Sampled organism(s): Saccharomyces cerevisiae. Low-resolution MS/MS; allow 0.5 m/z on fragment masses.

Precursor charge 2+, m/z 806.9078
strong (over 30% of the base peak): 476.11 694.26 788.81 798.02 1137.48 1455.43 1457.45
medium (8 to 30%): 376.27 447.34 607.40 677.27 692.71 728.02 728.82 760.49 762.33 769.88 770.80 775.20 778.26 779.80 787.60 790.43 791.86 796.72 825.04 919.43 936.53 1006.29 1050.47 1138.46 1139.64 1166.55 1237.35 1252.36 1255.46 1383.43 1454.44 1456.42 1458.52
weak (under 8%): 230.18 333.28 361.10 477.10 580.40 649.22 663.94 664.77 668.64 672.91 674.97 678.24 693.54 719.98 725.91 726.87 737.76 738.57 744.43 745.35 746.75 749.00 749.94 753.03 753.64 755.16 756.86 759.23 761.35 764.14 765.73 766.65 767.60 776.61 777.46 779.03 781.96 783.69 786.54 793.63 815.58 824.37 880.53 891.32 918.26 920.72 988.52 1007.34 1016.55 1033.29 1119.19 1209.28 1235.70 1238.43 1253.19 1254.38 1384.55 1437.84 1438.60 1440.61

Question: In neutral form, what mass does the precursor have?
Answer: The neutral mass is 1611.801 Da, from (m/z − 1.00728) × 2.

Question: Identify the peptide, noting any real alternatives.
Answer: (tmt)-MDSNEISC(cam)AK(tmt) (prob. 0.99)

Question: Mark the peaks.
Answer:
| m/z | ion |
|---|---|
| 376.27 | y1 |
| 447.34 | y2 |
| 607.40 | y3 |
| 694.26 | y4 |
| 936.53 | y6 |
| 1050.47 | y7 |
| 1137.48 | y8 |
| 1252.36 | y9 |
| 361.10 | b1 |
| 476.11 | b2 |
| 677.27 | b4 |
| 919.43 | b6 |
| 1006.29 | b7 |
| 1166.55 | b8 |
| 1237.35 | b9 |
| 790.43 | y5-NH3 |
| 988.52 | b7-H2O |
| 333.28 | a1 |
| 649.22 | a4 |
| 798.02 | precursor-H2O++ |
| 477.10 | b2 M+1 |
| 678.24 | b4 M+1 |
| 1007.34 | b7 M+1 |
| 1138.46 | y8 M+1 |
| 1238.43 | b9 M+1 |
| 1253.19 | y9 M+1 |

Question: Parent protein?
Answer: Altered inheritance of mitochondria protein 6 (AIM6, Q07716), residues 327 to 336.

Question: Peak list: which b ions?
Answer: b1, b2, b4, b6, b7, b8 and b9.